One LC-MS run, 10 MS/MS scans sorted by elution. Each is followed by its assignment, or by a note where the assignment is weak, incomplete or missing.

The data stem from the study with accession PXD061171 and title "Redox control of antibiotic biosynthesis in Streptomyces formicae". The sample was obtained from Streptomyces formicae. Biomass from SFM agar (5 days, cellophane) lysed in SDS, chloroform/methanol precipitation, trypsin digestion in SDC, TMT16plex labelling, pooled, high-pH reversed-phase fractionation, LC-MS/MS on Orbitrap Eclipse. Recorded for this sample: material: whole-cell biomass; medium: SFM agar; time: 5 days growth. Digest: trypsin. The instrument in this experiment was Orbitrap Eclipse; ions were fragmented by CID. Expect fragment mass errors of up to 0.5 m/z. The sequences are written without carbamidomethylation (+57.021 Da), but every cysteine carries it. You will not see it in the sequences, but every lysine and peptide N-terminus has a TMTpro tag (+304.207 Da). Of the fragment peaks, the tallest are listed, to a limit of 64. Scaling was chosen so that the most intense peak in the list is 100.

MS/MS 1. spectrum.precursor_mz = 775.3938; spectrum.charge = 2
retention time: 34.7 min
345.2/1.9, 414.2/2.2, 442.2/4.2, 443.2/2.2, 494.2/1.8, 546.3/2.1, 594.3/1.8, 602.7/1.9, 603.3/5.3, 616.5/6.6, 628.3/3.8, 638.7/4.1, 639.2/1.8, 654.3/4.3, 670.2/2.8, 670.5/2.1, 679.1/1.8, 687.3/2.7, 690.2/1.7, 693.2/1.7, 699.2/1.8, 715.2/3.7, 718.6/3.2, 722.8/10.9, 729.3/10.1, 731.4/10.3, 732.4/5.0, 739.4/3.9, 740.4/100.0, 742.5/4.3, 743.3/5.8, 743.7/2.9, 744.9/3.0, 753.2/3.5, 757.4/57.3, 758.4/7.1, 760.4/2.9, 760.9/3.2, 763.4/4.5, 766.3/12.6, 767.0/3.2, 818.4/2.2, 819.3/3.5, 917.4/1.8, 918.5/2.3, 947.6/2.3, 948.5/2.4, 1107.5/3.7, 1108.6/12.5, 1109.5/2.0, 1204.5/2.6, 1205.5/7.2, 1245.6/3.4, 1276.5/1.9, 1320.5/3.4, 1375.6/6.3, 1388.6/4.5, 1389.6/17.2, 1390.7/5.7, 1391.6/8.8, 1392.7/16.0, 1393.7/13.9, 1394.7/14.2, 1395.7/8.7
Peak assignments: y3 345.2, y7 731.4, y9 947.6, y10 1107.5, b1 442.2, b4 818.4, b5 917.4, b8 1204.5, a1 414.2, y7+i 732.4
Likeliest peptide: HCSEVSAEAVR at M+1, possible
Neutral mass: 1548.773 Da (M+1 peak)

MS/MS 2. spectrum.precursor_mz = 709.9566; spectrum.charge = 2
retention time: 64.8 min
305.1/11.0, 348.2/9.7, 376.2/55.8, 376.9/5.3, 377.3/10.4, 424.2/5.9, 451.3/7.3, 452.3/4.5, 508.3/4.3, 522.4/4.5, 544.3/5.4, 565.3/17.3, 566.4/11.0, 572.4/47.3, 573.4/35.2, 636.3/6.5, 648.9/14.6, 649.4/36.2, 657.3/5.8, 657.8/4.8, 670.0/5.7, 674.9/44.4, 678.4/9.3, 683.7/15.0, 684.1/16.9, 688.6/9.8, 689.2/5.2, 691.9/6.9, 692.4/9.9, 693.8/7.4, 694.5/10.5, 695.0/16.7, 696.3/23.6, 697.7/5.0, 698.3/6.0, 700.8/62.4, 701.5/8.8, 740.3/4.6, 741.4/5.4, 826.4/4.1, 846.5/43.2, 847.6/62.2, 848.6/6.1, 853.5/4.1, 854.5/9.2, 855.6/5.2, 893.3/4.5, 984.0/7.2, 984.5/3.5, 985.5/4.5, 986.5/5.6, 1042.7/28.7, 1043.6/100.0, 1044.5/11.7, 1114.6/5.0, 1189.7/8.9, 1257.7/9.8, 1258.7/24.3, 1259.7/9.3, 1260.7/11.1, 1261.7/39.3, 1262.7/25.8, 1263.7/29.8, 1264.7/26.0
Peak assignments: y1 451.3, y2 508.3, y3 565.3, y4 678.4, y6 846.5, y8 1042.7, b1 376.2, b3 572.4, b6 853.5, a1 348.2, a3 544.3, parent-18^2 700.8
Likeliest peptide: APVPALGGK at M+1, confident
Mods: only the fixed ones
Neutral mass: 1417.899 Da (M+1 peak)

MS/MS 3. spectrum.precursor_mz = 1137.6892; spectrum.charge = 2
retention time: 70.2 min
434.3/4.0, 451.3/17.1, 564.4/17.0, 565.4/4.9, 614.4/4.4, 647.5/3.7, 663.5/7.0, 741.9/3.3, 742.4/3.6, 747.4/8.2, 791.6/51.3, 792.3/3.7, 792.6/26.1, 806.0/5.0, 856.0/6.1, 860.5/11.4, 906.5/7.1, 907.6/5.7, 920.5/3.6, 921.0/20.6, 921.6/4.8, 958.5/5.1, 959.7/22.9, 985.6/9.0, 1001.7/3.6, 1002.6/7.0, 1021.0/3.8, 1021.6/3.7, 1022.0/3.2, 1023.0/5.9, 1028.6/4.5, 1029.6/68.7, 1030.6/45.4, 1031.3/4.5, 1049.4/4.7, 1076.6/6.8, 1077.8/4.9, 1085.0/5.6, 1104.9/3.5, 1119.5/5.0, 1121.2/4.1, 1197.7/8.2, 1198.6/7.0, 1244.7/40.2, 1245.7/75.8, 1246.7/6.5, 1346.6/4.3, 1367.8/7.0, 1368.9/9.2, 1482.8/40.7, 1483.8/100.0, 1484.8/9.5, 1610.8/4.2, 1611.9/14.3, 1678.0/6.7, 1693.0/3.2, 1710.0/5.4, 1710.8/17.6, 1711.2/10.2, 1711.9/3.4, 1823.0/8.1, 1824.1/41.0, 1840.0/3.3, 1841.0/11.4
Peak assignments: y1 451.3, y2 564.4, y3 663.5, y5 791.6, y6 906.5, y8 1076.6, y10 1244.7, y12 1840.0, y12^2 921.0, b3 1029.6, b5 1197.7, b7 1367.8, b8 1482.8, b8^2 741.9, b10 1610.8, b10^2 806.0, b11 1710.0, b12 1823.0, y7-17 1002.6, b11-17 1693.0, y2+i 565.4, b3+i 1030.6, b5+i 1198.6
Likeliest peptide: EYKPAGLDGAVLK at M+1, confident
Mods: only the fixed ones
Neutral mass: 2273.364 Da (M+1 peak)

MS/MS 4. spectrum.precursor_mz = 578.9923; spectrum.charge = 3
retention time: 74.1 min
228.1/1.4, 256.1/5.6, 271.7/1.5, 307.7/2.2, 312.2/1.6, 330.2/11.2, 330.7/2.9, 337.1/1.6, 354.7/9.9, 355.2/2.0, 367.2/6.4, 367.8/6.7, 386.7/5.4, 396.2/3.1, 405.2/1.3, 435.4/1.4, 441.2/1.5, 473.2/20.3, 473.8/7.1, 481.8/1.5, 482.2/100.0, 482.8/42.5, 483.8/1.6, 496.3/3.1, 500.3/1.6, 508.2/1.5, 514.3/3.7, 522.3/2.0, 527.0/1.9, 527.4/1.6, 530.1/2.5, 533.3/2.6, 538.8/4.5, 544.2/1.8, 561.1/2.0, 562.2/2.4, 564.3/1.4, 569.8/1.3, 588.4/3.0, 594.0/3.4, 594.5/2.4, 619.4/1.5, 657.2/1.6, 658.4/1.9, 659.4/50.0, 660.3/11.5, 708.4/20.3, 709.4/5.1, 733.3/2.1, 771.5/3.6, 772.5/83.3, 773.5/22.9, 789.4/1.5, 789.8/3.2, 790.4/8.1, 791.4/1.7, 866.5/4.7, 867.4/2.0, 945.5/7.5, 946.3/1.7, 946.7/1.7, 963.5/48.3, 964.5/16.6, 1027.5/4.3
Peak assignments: y6 708.4, y6^2 354.7, y8 866.5, y9 963.5, y9^2 482.2, y10^2 538.8, b2 588.4, b3 659.4, b3^2 330.2, b4 772.5, b7 1027.5, b7^2 514.3, y9-18^2 473.2, b3+i 660.3, y6+i 709.4, b4+i 773.5, y8+i 867.4, y9+i 964.5
Likeliest peptide: PWAIPGTPGLEHR, possible / PWALPGTPGLEHR, unlikely
Neutral mass: 1733.955 Da

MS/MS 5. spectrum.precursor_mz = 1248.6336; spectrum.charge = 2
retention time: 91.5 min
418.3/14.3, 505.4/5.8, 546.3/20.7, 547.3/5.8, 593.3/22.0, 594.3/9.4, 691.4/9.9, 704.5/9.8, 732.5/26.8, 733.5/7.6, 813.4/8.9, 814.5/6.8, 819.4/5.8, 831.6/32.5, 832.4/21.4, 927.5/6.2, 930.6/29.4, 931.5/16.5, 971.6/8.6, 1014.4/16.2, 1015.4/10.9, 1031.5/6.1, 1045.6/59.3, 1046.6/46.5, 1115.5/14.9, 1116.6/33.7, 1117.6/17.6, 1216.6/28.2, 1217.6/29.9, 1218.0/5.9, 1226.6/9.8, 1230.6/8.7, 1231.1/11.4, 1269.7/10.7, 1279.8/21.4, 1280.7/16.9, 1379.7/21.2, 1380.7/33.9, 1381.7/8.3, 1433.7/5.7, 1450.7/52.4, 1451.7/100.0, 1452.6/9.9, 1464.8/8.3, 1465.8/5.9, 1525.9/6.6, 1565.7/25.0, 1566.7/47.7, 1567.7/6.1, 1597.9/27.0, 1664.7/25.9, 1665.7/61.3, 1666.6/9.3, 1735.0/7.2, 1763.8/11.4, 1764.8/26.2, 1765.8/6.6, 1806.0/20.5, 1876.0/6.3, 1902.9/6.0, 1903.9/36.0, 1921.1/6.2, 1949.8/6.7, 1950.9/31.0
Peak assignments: y5 593.3, y7 813.4, y8 927.5, y9 1014.4, y10 1115.5, y11 1216.6, y12 1379.7, y13 1450.7, y14 1565.7, y15 1664.7, y16 1763.8, y17 1949.8, b1 418.3, b2 546.3, b3 732.5, b4 831.6, b5 930.6, b6 1045.6, b7 1116.6, b8 1279.8, b9 1380.7, b14 1902.9, y13-17 1433.7, b10-17 1464.8, a3 704.5, b2+i 547.3, y5+i 594.3, b3+i 733.5, b4+i 832.4, b5+i 931.5, y9+i 1015.4, b6+i 1046.6, b7+i 1117.6, b8+i 1280.7, b9+i 1381.7, b10-17+i 1465.8
Likeliest peptide: IQWVVDAYTTSNGYPYASR at M+1, confident
Mods: only the fixed ones
Neutral mass: 2495.253 Da (M+1 peak)

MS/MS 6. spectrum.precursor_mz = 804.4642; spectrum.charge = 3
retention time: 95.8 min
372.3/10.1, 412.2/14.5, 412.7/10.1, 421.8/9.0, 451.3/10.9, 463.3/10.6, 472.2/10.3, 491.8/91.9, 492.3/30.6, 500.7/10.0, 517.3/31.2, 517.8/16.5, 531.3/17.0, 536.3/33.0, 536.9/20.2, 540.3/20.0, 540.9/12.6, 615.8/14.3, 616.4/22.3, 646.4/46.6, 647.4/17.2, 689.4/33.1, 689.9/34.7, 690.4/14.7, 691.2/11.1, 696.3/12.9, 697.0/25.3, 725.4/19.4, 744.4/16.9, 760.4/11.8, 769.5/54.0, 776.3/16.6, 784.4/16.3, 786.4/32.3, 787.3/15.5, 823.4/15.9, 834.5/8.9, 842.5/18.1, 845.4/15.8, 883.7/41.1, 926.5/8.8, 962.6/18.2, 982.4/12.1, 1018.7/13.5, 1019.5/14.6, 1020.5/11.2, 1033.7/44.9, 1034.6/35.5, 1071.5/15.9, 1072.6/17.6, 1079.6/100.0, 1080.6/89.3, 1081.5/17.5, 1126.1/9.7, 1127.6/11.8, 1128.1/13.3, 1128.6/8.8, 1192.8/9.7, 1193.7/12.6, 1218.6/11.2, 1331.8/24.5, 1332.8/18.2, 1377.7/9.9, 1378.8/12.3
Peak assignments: y8 744.4, y9 845.4, y10 982.4, y10^2 491.8, y11 1079.6, y11^2 540.3, y12 1192.8, b2 531.3, b3 646.4, b5 842.5, b8 1071.5, b8^2 536.3, b9 1218.6, b10 1331.8, y5-17 or b6^2 472.2, b4-18 or y15-18^2 725.4, y17^2 or b13^2 834.5, b3+i 647.4, b10+i 1332.8
Likeliest peptide: LLDPVTGAFLPHTALALSGGR at M+1, confident
Mods: only the fixed ones
Neutral mass: 2410.371 Da (M+1 peak)

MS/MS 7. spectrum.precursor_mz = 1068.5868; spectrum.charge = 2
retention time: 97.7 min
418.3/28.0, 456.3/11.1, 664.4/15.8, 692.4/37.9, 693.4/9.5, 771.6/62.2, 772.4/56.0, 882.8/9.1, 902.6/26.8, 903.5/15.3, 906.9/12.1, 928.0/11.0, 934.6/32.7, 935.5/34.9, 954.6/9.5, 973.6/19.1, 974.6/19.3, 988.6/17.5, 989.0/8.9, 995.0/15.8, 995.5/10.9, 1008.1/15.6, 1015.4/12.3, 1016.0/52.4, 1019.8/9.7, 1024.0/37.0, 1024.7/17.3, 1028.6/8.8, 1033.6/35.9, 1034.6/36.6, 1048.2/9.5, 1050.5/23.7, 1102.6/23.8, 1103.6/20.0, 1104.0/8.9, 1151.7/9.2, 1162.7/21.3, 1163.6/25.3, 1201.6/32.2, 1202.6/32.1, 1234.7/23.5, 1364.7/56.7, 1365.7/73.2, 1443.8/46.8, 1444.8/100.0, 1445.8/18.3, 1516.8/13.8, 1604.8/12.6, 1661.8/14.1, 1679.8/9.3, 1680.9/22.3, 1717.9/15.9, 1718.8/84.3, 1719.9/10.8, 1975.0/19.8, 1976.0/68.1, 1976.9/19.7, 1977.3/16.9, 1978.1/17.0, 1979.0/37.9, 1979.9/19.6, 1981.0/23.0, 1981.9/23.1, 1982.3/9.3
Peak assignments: y4 456.3, y7 771.6, y8 934.6, y9 1033.6, y10 1162.7, y13 1443.8, y16 1717.9, b1 418.3, b4 692.4, b6 902.6, b7 973.6, b8 1102.6, b9 1201.6, b10 1364.7, b13 1679.8, b13-18 1661.8, a4 664.4, b4+i 693.4, b6+i 903.5, b8+i 1103.6
Likeliest peptide: LGGCPLAEVYPFAPLAR at M+1, confident
Mods: only the fixed ones
Neutral mass: 2135.159 Da (M+1 peak)

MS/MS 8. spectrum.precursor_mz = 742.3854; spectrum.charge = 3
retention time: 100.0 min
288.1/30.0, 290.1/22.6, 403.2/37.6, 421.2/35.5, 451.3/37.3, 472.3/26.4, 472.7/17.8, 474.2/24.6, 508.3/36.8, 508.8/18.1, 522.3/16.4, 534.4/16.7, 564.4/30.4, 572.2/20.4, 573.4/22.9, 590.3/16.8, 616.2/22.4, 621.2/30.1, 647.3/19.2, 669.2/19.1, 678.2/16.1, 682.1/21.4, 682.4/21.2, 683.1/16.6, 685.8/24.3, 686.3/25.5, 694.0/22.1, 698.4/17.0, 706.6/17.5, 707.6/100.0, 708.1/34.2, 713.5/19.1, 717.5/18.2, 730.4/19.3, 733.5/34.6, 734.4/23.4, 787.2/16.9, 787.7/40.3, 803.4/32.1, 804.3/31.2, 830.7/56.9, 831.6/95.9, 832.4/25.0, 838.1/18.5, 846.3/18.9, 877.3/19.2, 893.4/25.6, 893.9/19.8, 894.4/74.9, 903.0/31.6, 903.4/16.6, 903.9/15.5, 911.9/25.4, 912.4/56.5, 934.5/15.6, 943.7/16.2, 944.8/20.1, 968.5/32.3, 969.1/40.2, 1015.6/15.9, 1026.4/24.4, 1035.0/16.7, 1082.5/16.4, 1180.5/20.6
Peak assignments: y2 290.1, y3 421.2, y4 534.4, y5 621.2, b4 717.5, b5 830.7, b6 943.7, b9^2 616.2, b13^2 846.3, b14^2 903.0, b15^2 968.5
Likeliest peptide: LIEGIIAESEDESLMDR at M+1, likely
Neutral mass: 2224.134 Da (M+1 peak)

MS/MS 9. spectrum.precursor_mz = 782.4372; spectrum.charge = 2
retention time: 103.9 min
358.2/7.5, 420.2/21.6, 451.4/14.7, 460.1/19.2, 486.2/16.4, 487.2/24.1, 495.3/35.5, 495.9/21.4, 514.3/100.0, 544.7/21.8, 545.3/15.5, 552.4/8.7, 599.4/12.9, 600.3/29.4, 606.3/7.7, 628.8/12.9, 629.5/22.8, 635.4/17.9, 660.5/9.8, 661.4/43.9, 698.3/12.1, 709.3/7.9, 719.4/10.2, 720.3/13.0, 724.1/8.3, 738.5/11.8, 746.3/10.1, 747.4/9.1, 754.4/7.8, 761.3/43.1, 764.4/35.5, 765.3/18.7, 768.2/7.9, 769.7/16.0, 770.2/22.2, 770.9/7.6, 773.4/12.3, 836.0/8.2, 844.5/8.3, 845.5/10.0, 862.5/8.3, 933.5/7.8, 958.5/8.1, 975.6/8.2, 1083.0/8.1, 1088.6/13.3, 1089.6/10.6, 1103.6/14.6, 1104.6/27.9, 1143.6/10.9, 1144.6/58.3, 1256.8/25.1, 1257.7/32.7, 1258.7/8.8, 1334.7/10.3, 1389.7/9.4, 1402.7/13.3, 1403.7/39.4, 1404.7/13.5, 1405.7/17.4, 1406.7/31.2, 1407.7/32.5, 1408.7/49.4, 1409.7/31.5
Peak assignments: y3 460.1, y7 844.5, y9 1143.6, b1 420.2, b2 606.3, b3 719.4, b7 1103.6
Likeliest peptide: DWIAALEWVR at M+1, possible / DLDLTAYRHR, unlikely
Neutral mass: 1562.860 Da (M+1 peak)

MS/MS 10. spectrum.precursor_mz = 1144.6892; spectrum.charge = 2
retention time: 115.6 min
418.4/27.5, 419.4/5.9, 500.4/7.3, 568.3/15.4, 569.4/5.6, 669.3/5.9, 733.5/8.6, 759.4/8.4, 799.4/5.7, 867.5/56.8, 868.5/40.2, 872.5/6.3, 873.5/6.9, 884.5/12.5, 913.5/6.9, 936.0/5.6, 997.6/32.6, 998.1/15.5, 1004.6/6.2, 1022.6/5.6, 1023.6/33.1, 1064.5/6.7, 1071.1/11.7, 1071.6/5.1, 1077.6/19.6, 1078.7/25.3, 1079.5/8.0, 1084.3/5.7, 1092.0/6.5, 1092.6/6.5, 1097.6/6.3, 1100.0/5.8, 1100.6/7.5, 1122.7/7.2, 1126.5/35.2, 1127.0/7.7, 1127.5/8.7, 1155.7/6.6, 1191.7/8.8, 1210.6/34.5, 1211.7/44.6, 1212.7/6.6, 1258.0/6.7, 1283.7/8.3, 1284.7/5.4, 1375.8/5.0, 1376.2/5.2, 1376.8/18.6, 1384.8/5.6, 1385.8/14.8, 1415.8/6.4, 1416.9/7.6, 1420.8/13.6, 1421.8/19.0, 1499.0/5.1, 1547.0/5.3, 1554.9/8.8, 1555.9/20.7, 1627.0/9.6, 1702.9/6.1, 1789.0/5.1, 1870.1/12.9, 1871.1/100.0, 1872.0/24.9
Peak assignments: y4 500.4, y7 759.4, y8 872.5, y11 1155.7, y13 1283.7, y14 1384.8, y16 1554.9, y19 1870.1, b1 418.4, b4 733.5, b7 1004.6, b12 1415.8, b1+i 419.4, y13+i 1284.7
Likeliest peptide: LPFAGLTGAALVLGSDVLLR at M+1, probable
Mods: only the fixed ones
Neutral mass: 2287.364 Da (M+1 peak)